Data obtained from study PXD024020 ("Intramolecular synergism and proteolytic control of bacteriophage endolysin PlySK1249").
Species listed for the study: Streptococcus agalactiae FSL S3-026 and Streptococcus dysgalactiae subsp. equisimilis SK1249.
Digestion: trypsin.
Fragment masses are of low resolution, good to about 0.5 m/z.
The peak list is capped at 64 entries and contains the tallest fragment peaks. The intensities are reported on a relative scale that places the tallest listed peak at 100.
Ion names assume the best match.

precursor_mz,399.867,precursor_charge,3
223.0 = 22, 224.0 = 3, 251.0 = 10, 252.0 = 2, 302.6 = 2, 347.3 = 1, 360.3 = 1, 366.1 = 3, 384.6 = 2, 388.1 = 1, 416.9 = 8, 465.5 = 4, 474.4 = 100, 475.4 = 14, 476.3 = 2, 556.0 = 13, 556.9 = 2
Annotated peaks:
474.4  y8++
223.0  a2
556.0  y9++
251.0  b2
416.9  y7++
465.5  y8-H2O++
366.1  b3
Suggested sequence: SYDIDKESIK (prob. 90%)
Modifications: none
Theoretical neutral mass: 1196.5925 Da
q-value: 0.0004
Order taken from the database: I4-K10